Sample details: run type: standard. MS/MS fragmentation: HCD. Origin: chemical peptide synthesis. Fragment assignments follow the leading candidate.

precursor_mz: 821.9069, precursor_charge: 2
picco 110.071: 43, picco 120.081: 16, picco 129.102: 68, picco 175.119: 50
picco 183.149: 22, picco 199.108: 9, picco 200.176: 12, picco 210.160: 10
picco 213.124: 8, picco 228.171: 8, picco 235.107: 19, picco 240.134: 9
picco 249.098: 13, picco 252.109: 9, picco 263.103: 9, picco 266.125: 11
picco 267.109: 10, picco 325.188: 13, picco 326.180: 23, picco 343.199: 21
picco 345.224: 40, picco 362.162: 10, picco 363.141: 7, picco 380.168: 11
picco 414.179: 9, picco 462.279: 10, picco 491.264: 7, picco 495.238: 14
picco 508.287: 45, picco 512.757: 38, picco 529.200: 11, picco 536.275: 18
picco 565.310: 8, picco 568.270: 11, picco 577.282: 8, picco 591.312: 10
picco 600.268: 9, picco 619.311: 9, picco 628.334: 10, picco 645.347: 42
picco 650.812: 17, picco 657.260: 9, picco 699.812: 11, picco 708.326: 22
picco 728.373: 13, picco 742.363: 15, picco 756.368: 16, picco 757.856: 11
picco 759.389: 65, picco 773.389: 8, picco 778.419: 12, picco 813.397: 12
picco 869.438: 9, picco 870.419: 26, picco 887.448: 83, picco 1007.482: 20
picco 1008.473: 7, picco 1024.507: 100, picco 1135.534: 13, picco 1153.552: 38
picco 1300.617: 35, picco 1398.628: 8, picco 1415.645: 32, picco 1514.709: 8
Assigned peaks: 110.071 [imm(H)], 120.081 [imm(F)], 175.119 [y1], 200.176 [a2], 210.160 [b2-H2O], 228.171 [b2], 235.107 [internal DF-CO], 249.098 [internal EH-H2O], 252.109 [internal NH], 263.103 [internal DF], 266.125 [internal HQ], 267.109 [internal EH], 325.188 [b3-H2O], 343.199 [b3], 345.224 [y3], 380.168 [internal HQN], 414.179 [internal FEH], 491.264 [y4-NH3], 508.287 [y4], 512.757 [y8²⁺], 529.200 [internal DFEH], 568.270 [b9²⁺], 577.282 [y9²⁺], 591.312 [a5], 619.311 [b5], 645.347 [y5], 650.812 [y10²⁺], 699.812 [y11-NH3²⁺], 708.326 [y11²⁺], 728.373 [a6], 742.363 [y6-NH3], 756.368 [b6], 757.856 [y12²⁺], 759.389 [y6], 813.397 [p-NH3²⁺], 870.419 [y7-NH3], 887.448 [y7], 1007.482 [y8-NH3], 1024.507 [y8], 1135.534 [b9], 1153.552 [y9], 1300.617 [y10], 1398.628 [y11-NH3], 1415.645 [y11], 1514.709 [y12]
Candidates, best first:
- KVDFEHQNHYGIR | near certain
Elemental formula: C73H107N23O21
Monoisotopic mass: 1641.8012 Da
Intensity explained: 79%
Backbone bonds with an ion: 11 of 12
Precursor neutral mass: 1641.799 Da